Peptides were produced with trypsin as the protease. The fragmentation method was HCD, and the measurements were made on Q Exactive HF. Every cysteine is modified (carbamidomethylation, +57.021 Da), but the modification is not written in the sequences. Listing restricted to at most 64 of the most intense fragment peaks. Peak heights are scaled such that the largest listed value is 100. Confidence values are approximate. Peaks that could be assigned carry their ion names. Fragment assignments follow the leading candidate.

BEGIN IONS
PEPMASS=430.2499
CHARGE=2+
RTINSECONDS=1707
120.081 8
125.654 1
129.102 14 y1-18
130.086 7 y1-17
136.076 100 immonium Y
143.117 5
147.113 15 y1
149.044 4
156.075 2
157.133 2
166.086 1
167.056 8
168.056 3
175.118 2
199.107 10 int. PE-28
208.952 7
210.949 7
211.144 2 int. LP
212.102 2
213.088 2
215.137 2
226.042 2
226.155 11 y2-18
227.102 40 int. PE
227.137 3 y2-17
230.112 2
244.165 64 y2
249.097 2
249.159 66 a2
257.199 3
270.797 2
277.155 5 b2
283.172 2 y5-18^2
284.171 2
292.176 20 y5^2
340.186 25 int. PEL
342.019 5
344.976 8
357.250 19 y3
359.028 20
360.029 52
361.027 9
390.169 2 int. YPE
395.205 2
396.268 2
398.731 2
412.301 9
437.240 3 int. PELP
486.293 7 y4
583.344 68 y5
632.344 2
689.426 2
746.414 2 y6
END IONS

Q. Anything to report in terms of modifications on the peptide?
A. Nope.

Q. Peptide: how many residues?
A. 7 residues.

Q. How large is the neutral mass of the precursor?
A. Applying (m/z − 1.00728) × 2 yields 858.485 Da.

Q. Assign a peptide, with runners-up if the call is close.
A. LYPELPK, probability 99%

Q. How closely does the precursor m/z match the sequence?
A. Calc. m/z 430.2498, error +0.2 ppm.